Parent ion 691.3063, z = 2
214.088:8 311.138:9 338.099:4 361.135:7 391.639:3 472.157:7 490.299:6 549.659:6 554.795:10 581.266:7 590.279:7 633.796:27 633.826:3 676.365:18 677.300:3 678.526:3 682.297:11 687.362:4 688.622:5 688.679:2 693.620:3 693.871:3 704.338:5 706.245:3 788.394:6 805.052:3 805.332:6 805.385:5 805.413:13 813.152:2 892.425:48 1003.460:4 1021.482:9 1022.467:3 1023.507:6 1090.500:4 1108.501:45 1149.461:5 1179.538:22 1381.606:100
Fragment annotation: 361.135 -> b4; 490.299 -> y5; 581.266 -> y12-H2O(2+); 590.279 -> y12(2+); 633.796 -> y13(2+); 676.365 -> y7; 682.297 -> prec-H2O(2+); 706.245 -> b7; 788.394 -> y8-NH3; 805.413 -> y8; 892.425 -> y9; 1003.460 -> y10-H2O; 1021.482 -> y10; 1090.500 -> y11-H2O; 1108.501 -> y11; 1179.538 -> y12; 1381.606 -> prec
Top candidate: DSASESEGEKAGSK
Probability: 0.99
Other candidates: -
Chemical formula: C53H88N16O27; Calculated monoisotopic mass: 1380.6005 Da; Error: -1.8 ppm; Share of listed intensity explained: 76%; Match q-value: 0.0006; Protein match: Cylicin-2 (Cylc2, A0A571BEE2); Protein's organism: Mus musculus; Precursor neutral mass: 1380.598 Da; Order not fixed by the main ion series: G8-E9, K10-K14

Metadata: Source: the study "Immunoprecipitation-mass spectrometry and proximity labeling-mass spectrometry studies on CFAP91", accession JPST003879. Species: Mus musculus. The study asks which proteins interact with or lie close to the radial spoke 3 protein CFAP91 in mouse testis and sperm. Testis lysates from wild-type mice and from Cfap91 knockout mice rescued with a CFAP91-BioID2-3xFLAG transgene were immunoprecipitated with anti-FLAG. Sperm from the same genotypes were biotin-labelled and streptavidin pull-downs were analysed by LC-MS/MS. Anti-FLAG immunoprecipitation of testis lysates, or biotin proximity labelling (250 µM biotin, 16 h) of cauda epididymal sperm followed by streptavidin pull-down; nanoLC C18 reversed-phase coupled to a timsTOF Pro, Mascot/SwissProt search, Scaffold quantification. The sample: method: nanoLC-MS/MS, timsTOF Pro. Digestion was done with trypsin.